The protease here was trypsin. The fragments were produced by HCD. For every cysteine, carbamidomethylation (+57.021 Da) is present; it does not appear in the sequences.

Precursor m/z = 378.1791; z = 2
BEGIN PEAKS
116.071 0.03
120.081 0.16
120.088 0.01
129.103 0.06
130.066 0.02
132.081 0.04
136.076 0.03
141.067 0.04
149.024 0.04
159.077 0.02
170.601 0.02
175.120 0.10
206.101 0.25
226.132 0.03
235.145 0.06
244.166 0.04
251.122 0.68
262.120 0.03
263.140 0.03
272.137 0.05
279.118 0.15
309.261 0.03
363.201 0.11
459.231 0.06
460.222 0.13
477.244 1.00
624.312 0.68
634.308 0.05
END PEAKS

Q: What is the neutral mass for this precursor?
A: From (m/z − 1.00728) × 2 we get 754.344 Da.

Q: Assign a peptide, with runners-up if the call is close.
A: MFNTSR
Estimated probability: 95%

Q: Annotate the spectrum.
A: 120.08 is imm(F), 175.12 is y1, 251.12 is a2, 262.12 is internal-FN, 279.12 is b2, 363.20 is y3, 459.23 is y4-H2O, 460.22 is y4-NH3, 477.24 is y4, 624.31 is y5

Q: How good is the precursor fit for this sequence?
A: Calculated m/z: 378.1789; error: +0.6 ppm.

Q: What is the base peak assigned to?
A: m/z 477.244 is due to y4, that is, the last 4 residues (NTSR), charge 1+.

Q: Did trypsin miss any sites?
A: No missed sites.

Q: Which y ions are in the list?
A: y1, y3, y4 and y5.